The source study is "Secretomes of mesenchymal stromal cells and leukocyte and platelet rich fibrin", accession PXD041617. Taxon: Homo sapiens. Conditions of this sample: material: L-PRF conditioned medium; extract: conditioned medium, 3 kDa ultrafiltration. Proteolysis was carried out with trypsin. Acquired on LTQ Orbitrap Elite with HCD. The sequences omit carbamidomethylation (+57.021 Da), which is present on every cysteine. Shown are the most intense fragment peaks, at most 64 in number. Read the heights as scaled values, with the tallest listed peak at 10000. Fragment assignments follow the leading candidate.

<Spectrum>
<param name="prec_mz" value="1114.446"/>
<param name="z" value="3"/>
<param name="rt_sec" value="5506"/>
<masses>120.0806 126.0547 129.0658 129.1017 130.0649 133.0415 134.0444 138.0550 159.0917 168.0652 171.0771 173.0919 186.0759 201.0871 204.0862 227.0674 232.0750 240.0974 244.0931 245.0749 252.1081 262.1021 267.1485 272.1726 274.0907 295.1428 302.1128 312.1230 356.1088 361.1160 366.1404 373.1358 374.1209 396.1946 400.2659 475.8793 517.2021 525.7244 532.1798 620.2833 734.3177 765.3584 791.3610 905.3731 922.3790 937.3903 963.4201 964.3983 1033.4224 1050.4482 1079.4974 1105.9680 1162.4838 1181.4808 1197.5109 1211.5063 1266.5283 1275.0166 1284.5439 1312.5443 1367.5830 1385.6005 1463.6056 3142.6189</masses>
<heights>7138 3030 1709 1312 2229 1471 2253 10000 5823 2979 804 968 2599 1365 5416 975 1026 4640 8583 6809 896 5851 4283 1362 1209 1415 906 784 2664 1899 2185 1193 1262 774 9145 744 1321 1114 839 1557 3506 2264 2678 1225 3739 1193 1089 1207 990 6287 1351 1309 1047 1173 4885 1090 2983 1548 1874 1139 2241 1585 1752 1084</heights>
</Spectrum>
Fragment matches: y1 +D (134.0444); y2 +Q (262.1021); b2 +FF (295.1428); b3 +T (396.1946); b5 +SH (620.2833); b6 +N (734.3177); b7 +G (791.3610); b8 +M (922.3790); b9 +Q (1050.4482); b9^2 (525.7244); b10 +F (1197.5109); b11 +S (1284.5439); b12 +T (1385.6005); b21^2 (1275.0166); y2-18 (244.0931); y2-17 (245.0749); y3-18 (373.1358); y3-17 (374.1209); b8-17 (905.3731); b9-17 (1033.4224); b11-18 (1266.5283); b12-18 (1367.5830); a2 (267.1485); internal AE-28 (173.0919); internal AE (201.0871); internal CA (232.0750); internal HN (252.1081); internal WD (302.1128); internal CAE (361.1160); internal TWDN (517.2021); imm(F) (120.0806); imm(C(cam)) (133.0415); imm(W) (159.0917)
Assignment: FFTSHNGMQFSTWDNDNDKFEGNCAEQD
Confidence: very likely
Modifications: only the fixed ones | Backbone bonds with an ion: 13 of 27 | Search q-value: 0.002 | From protein: Fibrinogen gamma chain (FGG, P02679) | Location: 329-356 | Taxon: Homo sapiens